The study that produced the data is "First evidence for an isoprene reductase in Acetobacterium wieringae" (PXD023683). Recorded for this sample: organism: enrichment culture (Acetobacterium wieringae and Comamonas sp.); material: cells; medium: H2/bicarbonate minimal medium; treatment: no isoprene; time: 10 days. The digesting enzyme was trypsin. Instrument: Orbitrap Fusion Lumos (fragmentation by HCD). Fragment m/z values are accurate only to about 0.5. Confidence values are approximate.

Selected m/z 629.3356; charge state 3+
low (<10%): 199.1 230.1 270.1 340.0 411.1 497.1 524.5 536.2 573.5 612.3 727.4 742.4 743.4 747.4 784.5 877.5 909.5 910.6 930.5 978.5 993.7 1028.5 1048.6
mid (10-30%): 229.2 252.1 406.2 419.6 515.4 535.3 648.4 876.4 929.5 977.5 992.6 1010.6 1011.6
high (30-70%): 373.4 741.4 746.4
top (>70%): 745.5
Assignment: ILKGEAEPATMPIESATK (confident)
Mass error: -0.9 ppm
Bonds covered: 10 of 17
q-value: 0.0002
Measured neutral mass: 1884.985 Da
Peak annotations:
y4 406.2
y5 535.3
y6 648.4
y7 745.5
y7(2+) 373.4
y8 876.4
y9 977.5
y10 1048.6
y11(2+) 573.5
b6 612.3
b7 741.4
b8(2+) 419.6
b9 909.5
b10 1010.6
b15(2+) 784.5
y7-H2O 727.4
b10-H2O 992.6
a2 199.1
y5 iso1 536.2
b7 iso1 742.4
y7 iso1 746.4
y8 iso1 877.5
b9 iso1 910.6
y9 iso1 978.5
b10-H2O iso1 993.7
b10 iso1 1011.6